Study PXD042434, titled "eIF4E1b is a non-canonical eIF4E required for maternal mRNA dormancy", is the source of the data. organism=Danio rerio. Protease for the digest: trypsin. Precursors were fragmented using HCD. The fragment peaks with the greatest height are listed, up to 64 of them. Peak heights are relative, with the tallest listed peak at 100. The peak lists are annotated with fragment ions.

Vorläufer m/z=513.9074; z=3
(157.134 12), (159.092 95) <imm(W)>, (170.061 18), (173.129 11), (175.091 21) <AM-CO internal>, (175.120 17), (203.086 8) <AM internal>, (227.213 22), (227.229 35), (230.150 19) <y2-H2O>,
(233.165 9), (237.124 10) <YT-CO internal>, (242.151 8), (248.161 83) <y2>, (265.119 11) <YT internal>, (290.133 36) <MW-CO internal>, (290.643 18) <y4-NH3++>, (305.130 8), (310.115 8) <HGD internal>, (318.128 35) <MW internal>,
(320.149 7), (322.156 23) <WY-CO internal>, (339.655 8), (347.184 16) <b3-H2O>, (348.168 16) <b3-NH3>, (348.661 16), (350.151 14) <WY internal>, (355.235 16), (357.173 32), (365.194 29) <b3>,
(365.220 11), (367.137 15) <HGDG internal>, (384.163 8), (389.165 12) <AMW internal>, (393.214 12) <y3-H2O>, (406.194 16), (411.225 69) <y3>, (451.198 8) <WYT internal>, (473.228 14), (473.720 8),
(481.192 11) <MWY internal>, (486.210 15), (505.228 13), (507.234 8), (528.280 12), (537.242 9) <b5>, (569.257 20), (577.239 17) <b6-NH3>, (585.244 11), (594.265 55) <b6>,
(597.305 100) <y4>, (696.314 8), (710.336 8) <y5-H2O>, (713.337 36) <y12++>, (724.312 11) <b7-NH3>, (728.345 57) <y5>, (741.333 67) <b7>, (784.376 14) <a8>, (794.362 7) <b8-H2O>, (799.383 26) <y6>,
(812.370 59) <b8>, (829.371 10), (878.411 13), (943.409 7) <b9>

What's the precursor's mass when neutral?
1538.700 Da, where the mass equals 3 times (m/z − 1.00728).

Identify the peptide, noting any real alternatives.
NLHGDGFAMWYTK
Certainty: high, 99%

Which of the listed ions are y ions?
y2, y3, y4, y5, y6 and y12.

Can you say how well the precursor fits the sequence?
The theoretical value, m/z 513.9065, yields a relative error of +1.8 ppm.